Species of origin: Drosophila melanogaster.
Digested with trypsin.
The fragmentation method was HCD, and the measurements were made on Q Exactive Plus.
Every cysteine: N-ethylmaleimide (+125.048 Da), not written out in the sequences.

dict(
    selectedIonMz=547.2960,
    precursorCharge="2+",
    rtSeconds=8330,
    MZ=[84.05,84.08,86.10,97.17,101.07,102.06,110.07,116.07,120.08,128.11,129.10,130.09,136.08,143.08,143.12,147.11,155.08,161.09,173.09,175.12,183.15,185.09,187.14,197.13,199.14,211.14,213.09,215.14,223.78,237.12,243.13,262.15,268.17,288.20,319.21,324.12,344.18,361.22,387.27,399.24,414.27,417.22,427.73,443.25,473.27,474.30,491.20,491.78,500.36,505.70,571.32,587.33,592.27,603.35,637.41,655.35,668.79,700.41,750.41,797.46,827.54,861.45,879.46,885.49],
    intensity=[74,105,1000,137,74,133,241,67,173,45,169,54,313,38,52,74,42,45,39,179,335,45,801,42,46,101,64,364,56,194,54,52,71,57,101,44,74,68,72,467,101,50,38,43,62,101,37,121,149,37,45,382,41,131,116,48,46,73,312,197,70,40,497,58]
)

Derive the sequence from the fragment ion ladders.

The precursor m/z of 547.2960 at charge 2+ translates to a neutral mass of 1092.577 Da.

y-ion series, C-terminus onward, starting at 19.018 (water plus a proton):
y1 175.12: +156.10 = R
y2 262.15: +87.03 = S
y3 361.22: +99.07 = V
y4 474.30: +113.08 = L/I
y5 603.35: +129.05 = E
y6 750.41: +147.06 = F
y7 879.46: +129.05 = E
Last y -> MH+ (whole peptide): 214.12 = possibly L/I + T (order not shown)

From the N-terminus, the b series, with one proton (1.007) as its origin:
b2 215.14: +214.13 = possibly L/I + T (order not shown)
b3 344.18: +129.04 = E

Together the steps give (214.13 Da)EFELVSR, with each open stretch written as its mass. L stands for leucine or isoleucine, which have the same mass.

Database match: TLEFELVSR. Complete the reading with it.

TL accounts for the 214.13 gap (calc. 214.132).
The whole peptide comes to 1092.582 Da, against 1092.577 measured.

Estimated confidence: firm
Matched peaks: 86.10 (immonium L/I), 187.14 (a_2), 879.46 (y_7), 215.14 (b_2), 750.41 (y_6), 175.12 (y_1), 120.08 (immonium F), 102.06 (immonium E), 603.35 (y_5), 474.30 (y_4), 344.18 (b_3), 84.05 (immonium E-18), 361.22 (y_3), 243.13 (int(LE)), 262.15 (y_2), 197.13 (b_2-18), 861.45 (y_7-18)